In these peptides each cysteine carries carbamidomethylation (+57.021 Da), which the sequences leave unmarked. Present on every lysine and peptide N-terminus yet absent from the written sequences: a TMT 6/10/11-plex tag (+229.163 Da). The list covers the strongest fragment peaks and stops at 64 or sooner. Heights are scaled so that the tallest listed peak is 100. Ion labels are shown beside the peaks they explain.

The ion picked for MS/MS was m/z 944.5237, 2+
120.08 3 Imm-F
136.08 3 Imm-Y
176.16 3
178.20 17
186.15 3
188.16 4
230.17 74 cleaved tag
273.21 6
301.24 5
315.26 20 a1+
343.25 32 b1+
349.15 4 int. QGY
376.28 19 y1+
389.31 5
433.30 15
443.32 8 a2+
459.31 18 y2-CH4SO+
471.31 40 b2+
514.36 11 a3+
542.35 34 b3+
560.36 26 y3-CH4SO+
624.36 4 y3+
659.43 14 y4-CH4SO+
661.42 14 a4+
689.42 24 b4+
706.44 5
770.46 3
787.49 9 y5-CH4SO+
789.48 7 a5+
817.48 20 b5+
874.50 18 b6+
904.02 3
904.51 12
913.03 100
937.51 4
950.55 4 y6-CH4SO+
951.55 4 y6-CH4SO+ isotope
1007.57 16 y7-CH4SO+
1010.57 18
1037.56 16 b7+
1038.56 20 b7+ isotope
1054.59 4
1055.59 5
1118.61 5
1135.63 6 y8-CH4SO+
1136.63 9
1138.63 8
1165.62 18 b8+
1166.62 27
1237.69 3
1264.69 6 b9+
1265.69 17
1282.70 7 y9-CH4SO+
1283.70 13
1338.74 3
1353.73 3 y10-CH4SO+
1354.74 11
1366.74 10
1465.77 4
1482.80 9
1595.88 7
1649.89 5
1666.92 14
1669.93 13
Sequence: LQAFQGYQVTM(ox)K (0.99)
Chemical formula: C80[13C]8H140N18[15N]2O23S; Theoretical neutral mass: 1887.0330 Da; Error: -0.1 ppm; Explained intensity: 58%; Neutral mass: 1887.033 Da; Order not fixed by the main ion series: T10-M11

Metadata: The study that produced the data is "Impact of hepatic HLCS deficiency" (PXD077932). Sample origin: Mus musculus. Experimental condition: run type: fraction series; material: liver; genotype: Hlcs floxed; time: 24 h fasted; tmt mix: eGFP-injected control and iCre-injected Hlcs liver knockout; fraction: 12. The protease used was trypsin. Measured on Orbitrap Fusion Lumos (HCD).